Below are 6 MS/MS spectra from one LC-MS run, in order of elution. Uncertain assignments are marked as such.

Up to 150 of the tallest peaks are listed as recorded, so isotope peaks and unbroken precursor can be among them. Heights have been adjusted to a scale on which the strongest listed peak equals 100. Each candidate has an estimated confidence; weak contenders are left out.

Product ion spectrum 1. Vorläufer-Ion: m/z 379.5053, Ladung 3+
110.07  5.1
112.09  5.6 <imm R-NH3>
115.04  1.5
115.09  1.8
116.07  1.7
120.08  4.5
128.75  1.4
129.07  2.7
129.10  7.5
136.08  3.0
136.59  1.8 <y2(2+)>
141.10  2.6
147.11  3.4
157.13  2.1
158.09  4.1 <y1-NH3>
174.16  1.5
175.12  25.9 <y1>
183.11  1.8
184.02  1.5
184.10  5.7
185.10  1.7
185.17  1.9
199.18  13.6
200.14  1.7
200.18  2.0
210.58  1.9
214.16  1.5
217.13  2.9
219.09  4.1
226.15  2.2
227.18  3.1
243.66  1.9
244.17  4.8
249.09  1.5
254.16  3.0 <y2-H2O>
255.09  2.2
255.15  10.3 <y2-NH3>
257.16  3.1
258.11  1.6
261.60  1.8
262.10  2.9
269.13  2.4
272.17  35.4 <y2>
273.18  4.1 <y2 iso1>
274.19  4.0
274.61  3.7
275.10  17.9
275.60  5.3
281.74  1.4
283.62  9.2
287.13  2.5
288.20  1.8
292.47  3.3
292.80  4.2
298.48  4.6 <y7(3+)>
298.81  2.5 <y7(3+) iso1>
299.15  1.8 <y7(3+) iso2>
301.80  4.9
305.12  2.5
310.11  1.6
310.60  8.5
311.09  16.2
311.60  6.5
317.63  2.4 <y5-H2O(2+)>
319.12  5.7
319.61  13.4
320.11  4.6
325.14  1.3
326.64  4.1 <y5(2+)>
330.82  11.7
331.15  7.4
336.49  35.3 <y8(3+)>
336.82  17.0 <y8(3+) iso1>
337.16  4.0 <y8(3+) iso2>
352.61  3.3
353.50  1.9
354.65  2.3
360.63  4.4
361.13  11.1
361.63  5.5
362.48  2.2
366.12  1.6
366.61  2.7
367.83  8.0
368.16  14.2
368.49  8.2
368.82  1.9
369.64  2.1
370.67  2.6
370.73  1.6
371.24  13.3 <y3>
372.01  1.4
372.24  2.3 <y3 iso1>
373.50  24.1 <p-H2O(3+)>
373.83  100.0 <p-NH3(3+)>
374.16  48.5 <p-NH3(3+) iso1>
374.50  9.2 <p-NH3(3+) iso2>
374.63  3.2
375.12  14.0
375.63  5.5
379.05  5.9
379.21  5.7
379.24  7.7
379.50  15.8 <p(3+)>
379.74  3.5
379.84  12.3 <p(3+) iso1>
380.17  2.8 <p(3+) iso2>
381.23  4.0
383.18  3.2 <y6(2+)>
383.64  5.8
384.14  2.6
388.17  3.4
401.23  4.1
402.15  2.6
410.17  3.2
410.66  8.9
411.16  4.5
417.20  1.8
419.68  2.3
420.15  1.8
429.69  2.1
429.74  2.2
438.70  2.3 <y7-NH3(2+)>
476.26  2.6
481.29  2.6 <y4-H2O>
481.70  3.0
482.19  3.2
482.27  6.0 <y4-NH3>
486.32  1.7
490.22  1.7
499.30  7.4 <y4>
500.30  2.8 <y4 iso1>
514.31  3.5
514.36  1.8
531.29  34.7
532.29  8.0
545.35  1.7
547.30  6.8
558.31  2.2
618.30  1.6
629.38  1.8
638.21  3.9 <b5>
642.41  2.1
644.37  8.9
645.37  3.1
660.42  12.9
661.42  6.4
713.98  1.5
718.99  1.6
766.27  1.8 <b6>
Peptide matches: {"ENQLDQVPR plus a calcium ion in place of two protons (+37.947 Da), site not determined": 0.90}

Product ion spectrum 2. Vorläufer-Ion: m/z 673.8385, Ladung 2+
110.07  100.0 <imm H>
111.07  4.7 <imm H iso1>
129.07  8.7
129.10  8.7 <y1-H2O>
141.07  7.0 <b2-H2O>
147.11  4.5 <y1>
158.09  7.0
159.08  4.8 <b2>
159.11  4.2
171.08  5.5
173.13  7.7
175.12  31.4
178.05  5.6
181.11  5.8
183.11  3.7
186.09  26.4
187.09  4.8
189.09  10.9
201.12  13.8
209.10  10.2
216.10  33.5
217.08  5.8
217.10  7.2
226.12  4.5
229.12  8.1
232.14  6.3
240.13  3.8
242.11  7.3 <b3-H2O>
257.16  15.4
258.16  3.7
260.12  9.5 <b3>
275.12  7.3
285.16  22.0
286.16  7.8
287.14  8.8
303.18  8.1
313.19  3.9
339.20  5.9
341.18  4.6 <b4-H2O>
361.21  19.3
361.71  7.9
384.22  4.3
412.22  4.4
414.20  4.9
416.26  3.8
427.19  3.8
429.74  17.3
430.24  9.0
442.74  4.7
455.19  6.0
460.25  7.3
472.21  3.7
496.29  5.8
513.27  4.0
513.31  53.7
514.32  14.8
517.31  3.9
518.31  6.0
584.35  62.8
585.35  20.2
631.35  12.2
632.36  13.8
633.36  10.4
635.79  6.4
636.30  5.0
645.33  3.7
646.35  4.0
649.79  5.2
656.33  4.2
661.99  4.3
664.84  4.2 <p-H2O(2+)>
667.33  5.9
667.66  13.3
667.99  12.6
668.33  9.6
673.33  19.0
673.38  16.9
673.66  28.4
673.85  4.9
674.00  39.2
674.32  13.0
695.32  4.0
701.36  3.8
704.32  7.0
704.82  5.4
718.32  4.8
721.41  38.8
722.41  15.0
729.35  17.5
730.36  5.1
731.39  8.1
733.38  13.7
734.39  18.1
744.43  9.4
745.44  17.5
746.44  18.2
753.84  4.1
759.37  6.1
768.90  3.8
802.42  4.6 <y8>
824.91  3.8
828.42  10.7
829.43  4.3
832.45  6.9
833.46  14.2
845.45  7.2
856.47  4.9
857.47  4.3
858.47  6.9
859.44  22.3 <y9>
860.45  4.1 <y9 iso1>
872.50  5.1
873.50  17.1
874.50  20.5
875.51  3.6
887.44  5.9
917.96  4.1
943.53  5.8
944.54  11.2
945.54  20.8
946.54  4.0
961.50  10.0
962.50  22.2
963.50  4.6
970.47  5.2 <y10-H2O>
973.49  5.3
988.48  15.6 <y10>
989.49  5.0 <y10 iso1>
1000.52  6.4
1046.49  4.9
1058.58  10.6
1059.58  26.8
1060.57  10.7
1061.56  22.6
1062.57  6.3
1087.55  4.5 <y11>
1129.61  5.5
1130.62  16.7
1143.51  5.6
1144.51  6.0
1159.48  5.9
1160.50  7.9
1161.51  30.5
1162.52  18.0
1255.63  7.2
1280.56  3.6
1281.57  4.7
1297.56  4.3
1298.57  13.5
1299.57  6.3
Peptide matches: {"TGTVEGAVGYAGHK": 0.99}
Mods: none; Formula: C58H91N17O20

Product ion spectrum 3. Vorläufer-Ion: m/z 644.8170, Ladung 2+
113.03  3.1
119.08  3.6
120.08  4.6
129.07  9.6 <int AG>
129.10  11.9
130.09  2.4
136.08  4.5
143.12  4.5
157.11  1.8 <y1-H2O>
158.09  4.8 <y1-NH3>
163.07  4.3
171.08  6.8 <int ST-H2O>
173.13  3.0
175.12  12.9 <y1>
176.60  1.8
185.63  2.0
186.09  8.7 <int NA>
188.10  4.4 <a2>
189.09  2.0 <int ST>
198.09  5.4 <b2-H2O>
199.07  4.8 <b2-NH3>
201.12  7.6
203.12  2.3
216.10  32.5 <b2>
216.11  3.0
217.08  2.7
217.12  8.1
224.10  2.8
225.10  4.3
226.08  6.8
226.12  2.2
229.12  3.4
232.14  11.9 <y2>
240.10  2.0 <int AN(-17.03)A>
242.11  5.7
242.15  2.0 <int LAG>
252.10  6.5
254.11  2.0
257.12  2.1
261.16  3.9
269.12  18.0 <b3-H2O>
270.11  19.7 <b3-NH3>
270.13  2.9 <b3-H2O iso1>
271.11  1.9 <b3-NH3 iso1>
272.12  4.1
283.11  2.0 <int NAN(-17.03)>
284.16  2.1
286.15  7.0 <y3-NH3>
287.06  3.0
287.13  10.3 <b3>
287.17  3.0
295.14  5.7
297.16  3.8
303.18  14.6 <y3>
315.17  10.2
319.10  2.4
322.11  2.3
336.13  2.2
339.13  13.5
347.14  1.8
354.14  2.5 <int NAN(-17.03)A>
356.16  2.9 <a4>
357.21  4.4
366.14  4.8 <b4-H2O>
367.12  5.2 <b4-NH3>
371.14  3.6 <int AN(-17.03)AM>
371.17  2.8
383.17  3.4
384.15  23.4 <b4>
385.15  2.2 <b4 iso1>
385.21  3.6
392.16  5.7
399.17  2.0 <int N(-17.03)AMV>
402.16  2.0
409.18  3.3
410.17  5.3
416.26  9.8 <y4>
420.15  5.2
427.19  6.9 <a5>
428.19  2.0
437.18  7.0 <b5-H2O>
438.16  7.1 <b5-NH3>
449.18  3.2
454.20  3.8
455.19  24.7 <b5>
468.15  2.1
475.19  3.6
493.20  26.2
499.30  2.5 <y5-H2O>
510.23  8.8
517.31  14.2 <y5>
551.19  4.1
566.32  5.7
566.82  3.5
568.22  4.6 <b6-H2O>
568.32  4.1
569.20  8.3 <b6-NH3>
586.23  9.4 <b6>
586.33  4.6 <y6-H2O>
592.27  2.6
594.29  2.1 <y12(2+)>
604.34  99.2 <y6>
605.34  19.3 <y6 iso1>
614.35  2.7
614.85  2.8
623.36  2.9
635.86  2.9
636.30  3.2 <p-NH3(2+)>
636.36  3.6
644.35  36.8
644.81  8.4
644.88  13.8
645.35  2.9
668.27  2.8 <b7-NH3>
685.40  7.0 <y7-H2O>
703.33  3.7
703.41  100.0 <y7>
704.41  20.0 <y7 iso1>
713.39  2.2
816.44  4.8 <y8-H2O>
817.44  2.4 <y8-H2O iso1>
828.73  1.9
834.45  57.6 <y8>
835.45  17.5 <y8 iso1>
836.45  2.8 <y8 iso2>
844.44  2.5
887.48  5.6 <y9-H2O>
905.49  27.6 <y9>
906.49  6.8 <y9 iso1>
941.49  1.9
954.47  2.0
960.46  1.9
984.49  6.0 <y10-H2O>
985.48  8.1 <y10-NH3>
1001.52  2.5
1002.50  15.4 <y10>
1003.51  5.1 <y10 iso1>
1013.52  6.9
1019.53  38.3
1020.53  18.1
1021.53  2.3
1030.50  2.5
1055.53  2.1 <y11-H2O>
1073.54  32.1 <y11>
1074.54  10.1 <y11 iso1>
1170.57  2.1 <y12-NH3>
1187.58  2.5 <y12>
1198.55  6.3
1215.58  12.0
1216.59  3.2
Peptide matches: {"TNAN(-17.03)AMVSTLAGR": 0.75, "something unlisted": 0.25}

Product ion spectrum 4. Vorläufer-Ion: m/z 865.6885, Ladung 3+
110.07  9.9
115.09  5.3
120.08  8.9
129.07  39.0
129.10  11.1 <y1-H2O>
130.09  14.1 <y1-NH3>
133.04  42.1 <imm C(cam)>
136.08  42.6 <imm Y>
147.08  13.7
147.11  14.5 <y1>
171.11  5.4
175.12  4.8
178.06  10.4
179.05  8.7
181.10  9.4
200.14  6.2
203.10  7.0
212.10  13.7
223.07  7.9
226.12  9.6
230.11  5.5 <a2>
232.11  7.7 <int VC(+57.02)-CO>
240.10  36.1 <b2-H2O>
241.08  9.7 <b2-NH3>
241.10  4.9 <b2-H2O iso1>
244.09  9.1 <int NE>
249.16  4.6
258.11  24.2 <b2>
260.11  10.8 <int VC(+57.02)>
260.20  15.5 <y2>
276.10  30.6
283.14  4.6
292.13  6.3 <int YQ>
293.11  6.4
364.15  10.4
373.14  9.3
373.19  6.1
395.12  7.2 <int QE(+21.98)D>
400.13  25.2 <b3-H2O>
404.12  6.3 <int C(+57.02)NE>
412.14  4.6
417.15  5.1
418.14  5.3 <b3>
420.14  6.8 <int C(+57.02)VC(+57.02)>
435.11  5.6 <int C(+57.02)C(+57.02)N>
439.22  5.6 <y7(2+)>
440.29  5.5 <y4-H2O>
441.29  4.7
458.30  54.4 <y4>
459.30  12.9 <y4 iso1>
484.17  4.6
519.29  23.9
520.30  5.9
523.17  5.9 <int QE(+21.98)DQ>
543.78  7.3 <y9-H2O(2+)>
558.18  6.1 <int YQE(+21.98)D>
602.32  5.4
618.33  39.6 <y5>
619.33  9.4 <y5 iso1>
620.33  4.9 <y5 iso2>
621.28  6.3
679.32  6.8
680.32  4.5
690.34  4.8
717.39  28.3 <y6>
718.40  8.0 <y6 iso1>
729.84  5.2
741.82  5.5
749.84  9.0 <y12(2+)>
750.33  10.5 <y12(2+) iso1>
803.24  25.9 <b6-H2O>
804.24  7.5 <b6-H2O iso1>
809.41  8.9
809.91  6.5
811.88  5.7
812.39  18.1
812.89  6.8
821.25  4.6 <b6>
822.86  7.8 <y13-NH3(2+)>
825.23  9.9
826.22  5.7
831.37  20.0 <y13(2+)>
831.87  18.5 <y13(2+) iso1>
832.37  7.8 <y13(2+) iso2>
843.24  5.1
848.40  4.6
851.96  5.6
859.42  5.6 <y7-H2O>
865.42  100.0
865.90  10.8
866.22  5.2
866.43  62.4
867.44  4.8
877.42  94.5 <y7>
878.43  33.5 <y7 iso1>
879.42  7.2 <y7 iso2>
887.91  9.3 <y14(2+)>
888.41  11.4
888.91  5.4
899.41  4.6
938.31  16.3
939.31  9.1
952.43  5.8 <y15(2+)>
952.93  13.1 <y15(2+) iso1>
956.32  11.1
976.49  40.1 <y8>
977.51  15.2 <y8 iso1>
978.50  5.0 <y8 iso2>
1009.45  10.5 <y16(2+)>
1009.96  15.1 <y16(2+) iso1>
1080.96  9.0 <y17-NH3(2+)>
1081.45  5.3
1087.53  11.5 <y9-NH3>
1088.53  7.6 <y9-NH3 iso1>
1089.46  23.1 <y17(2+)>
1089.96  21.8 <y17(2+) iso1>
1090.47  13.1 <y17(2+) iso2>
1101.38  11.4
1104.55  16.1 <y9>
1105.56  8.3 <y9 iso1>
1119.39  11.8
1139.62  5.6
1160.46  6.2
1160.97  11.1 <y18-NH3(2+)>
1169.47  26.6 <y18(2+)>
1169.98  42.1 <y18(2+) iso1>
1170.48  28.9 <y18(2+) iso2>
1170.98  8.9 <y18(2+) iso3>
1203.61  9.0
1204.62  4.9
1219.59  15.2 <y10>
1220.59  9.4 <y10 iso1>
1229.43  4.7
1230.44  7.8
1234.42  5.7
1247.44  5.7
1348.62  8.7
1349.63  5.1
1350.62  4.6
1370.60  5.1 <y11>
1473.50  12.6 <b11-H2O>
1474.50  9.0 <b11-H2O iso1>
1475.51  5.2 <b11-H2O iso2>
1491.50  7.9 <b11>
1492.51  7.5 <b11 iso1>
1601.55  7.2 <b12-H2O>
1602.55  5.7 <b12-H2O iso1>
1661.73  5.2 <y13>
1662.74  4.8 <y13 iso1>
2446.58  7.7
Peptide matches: {"EQC(+57.02)C(+57.02)NELYQEDQVC(+57.02)VC(+57.02)PTLK with a sodium ion in place of a proton (+21.982 Da); the site is not settled": 0.90}

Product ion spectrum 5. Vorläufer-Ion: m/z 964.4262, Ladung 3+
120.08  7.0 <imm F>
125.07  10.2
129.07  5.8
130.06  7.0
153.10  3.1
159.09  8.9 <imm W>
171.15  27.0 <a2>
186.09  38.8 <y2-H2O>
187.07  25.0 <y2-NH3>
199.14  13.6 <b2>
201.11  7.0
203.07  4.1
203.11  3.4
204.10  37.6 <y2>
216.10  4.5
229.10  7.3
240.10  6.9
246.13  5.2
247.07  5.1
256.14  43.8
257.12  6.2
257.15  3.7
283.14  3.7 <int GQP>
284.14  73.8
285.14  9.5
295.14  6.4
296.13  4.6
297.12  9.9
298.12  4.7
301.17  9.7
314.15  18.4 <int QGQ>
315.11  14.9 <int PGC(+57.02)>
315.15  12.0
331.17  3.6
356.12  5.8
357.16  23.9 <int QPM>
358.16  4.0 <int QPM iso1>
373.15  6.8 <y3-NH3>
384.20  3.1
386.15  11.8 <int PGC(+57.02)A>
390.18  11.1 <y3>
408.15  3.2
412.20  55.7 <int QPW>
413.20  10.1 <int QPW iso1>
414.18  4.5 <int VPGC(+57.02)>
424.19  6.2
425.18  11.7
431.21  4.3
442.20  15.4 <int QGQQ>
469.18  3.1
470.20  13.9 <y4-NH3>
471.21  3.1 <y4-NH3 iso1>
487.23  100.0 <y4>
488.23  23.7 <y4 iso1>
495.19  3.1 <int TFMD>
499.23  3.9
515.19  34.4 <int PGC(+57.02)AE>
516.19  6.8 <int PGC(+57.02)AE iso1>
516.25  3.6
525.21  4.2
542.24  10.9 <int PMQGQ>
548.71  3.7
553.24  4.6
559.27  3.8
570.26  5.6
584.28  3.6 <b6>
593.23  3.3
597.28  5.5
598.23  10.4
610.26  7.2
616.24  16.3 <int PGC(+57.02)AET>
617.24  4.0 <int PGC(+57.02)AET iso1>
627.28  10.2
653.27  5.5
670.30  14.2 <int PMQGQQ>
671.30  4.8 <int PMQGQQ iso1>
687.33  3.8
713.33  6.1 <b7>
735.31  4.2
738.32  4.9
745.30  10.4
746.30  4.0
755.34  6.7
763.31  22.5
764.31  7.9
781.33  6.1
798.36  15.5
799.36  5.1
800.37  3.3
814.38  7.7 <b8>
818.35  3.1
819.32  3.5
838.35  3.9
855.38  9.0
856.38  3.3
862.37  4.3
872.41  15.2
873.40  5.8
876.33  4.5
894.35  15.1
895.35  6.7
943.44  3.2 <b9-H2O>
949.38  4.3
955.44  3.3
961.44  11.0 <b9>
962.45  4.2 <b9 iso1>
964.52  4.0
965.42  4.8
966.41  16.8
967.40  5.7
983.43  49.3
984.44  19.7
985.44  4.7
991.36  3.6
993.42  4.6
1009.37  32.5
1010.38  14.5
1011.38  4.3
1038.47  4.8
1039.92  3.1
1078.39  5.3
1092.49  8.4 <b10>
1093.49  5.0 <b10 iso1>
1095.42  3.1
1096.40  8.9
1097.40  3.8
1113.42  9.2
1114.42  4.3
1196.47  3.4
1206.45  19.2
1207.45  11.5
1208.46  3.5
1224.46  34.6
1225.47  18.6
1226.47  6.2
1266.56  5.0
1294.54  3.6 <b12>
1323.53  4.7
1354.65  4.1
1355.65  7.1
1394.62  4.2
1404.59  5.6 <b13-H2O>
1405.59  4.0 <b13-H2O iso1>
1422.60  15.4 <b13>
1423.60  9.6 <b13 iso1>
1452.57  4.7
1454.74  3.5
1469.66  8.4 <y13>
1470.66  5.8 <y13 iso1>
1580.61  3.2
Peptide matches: {"VVPGC(+57.02)AETFMDSQPMQGQQQGQPWQG": 0.90}
Mods: carbamidomethylation on C5; Formula: C122H183N35O41S3

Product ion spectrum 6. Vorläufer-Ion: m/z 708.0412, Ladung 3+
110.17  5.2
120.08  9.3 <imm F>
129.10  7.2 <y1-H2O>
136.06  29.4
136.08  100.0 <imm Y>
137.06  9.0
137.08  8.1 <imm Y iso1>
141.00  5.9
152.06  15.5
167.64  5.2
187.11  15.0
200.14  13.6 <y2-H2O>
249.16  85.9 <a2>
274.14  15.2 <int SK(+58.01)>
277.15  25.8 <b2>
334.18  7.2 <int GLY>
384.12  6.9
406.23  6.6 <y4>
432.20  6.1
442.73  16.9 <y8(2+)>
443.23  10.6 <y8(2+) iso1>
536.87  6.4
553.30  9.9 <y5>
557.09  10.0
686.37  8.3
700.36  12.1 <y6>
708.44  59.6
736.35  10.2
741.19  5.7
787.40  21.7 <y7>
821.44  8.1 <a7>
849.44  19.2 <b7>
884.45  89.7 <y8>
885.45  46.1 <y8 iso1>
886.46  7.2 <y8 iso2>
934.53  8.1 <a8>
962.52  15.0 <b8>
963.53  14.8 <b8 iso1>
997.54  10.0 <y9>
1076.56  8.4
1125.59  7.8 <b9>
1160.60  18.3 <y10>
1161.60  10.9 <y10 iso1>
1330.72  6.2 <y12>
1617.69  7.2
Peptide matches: {"YIIESK(+58.01)GLYLPSFFSTAK": 0.70, "something unlisted": 0.30}

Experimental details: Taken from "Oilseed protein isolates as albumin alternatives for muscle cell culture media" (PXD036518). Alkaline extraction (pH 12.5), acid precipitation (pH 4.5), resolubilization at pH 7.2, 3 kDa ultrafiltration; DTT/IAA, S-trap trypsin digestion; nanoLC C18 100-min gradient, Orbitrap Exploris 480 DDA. Recorded for this sample: organism: Brassica napus; material: rapeseed protein isolate; extract: alkaline extraction, acid precipitation, soluble at pH 7.2, ultrafiltration 3 kDa. Cleavage enzyme: trypsin. Acquisition: HCD on Orbitrap Exploris 480.